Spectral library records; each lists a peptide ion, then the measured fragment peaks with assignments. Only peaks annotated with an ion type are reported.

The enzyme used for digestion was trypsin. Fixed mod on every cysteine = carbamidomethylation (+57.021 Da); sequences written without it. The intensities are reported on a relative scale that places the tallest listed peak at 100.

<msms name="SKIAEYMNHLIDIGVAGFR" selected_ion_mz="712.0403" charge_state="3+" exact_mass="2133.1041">
<moz>158.092 175.119 198.123 216.134 228.134 270.181 285.155 286.141 311.208 329.219 537.753 606.337 708.343 719.424 803.407 805.403 834.448 867.934 868.433 903.456 937.446 947.535 951.486 959.997 1060.611</moz>
<relInt>26.0 69.7 12.9 90.2 32.2 13.6 13.1 28.6 23.9 46.3 38.1 53.7 12.2 61.8 30.0 34.1 92.7 13.0 24.7 100.0 34.8 92.0 13.5 91.3 56.7</relInt>
<annotation>"y1-NH3" "y1" "b2-H2O" "b2" "int GVA" "int IGV" "int GVAG" "int DIG" "b3-H2O" "b3" "b9++" "y6" "b12++" "y7" "y14++" "b7-H2O" "y8" "y15++" "y15++ isotope" "y16++" "b8" "y9" "y17-NH3++" "y17++" "y10"</annotation>
</msms>
Posterior probability: 0.99

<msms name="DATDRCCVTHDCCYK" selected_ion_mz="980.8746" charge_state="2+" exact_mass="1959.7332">
<moz>470.206 630.237 745.256 779.799 826.294 882.323 907.811 923.360 971.866 972.363 983.368 1079.427 1080.432 1216.486 1331.498</moz>
<relInt>12.9 75.2 46.8 64.9 40.1 18.0 18.1 94.0 56.6 100.0 43.4 13.2 13.7 39.1 62.0</relInt>
<annotation>"y3" "y4" "y5" "y11++" "b13++" "y6" "b14++" "y14++" "precursor-H2O++" "precursor-NH3++" "y7" "b9" "b9 isotope" "b10" "b11"</annotation>
</msms>
Posterior probability: 0.99

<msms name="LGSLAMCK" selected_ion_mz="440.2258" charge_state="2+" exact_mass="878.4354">
<moz>84.081 86.097 104.053 129.102 130.086 143.118 147.113 171.113 240.135 258.144 289.130 307.143 329.183 374.678 438.180 509.220 622.302 709.336 766.356</moz>
<relInt>11.4 100.0 3.0 22.1 6.4 7.3 12.9 11.5 4.5 5.3 1.0 9.3 2.7 2.3 6.4 11.2 2.9 3.6 6.6</relInt>
<annotation>"imm(K-NH3)" "imm(L/I)" "imm(M)" "y1-H2O" "y1-NH3" "a2" "y1" "b2" "b3-H2O" "b3" "y2-H2O" "y2" "int GSLA" "y7-H2O++" "y3" "y4" "y5" "y6" "y7"</annotation>
</msms>
Posterior probability: 0.99

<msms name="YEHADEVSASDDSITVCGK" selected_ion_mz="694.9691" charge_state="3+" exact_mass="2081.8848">
<moz>147.113 159.076 173.128 175.071 186.124 201.123 203.066 204.134 260.106 300.083 318.092 346.154 364.164 430.170 453.171 457.186 463.233 501.208 564.280 616.234 677.367 745.274 764.397 826.339 844.344 879.424 913.367 931.372 976.441 984.402 994.445 1002.415 1063.470 1081.480 1152.514 1239.557 1388.523 1406.529</moz>
<relInt>23.9 12.3 12.1 3.9 4.1 18.4 14.2 21.5 7.3 3.8 16.3 6.9 81.7 14.4 4.0 7.8 34.1 7.5 100.0 13.0 39.4 40.7 36.6 6.1 47.7 31.6 34.6 22.3 8.0 17.4 28.8 17.6 10.1 33.8 6.6 5.7 12.7 6.4</relInt>
<annotation>"y1" "int SA" "int SI-CO" "int SD-CO" "y2-H2O" "int SI" "int SD" "y2" "int VC" "int SDD-H2O" "int SDD" "y3-H2O" "y3" "b3" "int EHAD" "b8-H2O++" "y4" "b4" "y5" "b5" "y6" "b6" "y7" "b7-H2O" "b7" "y8" "b8-H2O" "b8" "y9-H2O" "b9-H2O" "y9" "b9" "y10-H2O" "y10" "y11" "y12" "b13-H2O" "b13"</annotation>
</msms>
Posterior probability: 0.99

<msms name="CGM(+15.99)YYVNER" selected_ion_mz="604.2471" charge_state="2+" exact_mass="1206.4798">
<moz>87.056 102.055 133.043 136.076 158.092 175.119 190.064 218.059 301.095 304.162 347.082 365.094 401.182 418.204 463.722 495.720 517.272 528.156 572.243 595.242 595.735 680.335 843.399 926.433 983.462 1047.460</moz>
<relInt>7.2 7.8 39.6 25.2 26.6 66.6 9.4 41.5 25.5 10.9 6.2 66.6 7.5 45.7 12.0 5.8 68.0 8.6 32.4 8.0 12.0 88.0 100.0 19.5 13.2 11.7</relInt>
<annotation>"imm(N)" "imm(E)" "a1" "imm(Y)" "y1-NH3" "y1" "a2" "b2" "b3-CH4SO" "y2" "b3-H2O" "b3" "y3-NH3" "y3" "y7-CH4SO++" "y7++" "y4" "b4" "precursor-CH4SO++" "precursor-H2O++" "precursor-NH3++" "y5" "y6" "y7-CH4SO" "y8-CH4SO" "y8"</annotation>
</msms>
Posterior probability: 0.99